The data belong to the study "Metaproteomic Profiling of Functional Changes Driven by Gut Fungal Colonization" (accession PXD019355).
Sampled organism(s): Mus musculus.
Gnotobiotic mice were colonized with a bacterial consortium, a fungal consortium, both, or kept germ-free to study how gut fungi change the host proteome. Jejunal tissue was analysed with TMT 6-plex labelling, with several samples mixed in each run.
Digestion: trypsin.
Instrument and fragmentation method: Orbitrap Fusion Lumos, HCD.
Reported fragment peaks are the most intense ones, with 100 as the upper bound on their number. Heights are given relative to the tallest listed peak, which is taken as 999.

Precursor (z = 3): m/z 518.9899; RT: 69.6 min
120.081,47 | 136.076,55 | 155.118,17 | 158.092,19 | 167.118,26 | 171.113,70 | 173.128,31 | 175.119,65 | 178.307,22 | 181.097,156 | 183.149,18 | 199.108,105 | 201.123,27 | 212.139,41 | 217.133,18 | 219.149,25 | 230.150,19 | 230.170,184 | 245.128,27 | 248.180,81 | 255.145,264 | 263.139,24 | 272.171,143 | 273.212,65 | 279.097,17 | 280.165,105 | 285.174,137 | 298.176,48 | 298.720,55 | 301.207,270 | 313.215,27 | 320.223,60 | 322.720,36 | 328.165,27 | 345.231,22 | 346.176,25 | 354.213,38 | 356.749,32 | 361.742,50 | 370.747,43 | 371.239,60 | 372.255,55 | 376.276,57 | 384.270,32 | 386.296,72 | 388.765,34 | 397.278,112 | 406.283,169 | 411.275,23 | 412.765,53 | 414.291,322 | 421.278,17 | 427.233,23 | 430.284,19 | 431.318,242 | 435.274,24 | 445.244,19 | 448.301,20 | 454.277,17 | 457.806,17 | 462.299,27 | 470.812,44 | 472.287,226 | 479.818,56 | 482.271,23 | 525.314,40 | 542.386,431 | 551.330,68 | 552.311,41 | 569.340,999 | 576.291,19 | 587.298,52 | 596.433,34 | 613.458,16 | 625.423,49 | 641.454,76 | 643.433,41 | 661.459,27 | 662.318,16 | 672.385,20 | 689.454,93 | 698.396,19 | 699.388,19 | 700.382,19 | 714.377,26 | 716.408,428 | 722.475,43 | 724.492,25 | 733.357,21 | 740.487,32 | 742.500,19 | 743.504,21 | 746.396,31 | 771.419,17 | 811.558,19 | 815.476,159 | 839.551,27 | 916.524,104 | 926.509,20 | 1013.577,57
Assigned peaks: y1 175.119 | y2 272.171 | y3 371.239 | y4 472.287 | y5 569.340 | y5²⁺ 285.174 | y6 716.408 | y7 815.476 | y8 916.524 | y9 1013.577 | b3 542.386 | b4²⁺ 320.223 | b5 740.487 | b5²⁺ 370.747 | b6 839.551 | y1-NH3 158.092 | y2-NH3 255.145 | y3-NH3 354.213 | y4-H2O 454.277 | y5-H2O 551.330 | y5-NH3 552.311 | y6-H2O 698.396 | y6-NH3 699.388 | b2-H2O 167.118 | b5-H2O 722.475 | b5-H2O²⁺ 361.742 | b6-H2O²⁺ 411.275 | a6 811.558 | int PT-CO 171.113 | int TV-CO 173.128 | int PT-H2O 181.097 | int PT 199.108 | int TV 201.123 | int FP-CO 217.133 | int FP 245.128 | int PTV-H2O 280.165 | int PTV 298.176 | int FPT-H2O 328.165 | int FPT 346.176 | int PTVF 445.244 | F immonium 120.081 | cleaved tag 230.170
Best candidate: ALK(+229.16)PTVFPTVPR
Est. probability: 99%
Chemical formula: C71[13C]4H124N17[15N]O17
Theoretical neutral mass: 1553.9496 Da
Explained intensity: 61%
Bond coverage: 9 of 11
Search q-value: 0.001
Source protein: Long-chain-fatty-acid--CoA ligase 5 (Acsl5, Q8JZR0)
Organism: Mus musculus
Measured neutral mass: 1553.948 Da
Stretches of unproven order: A1-K3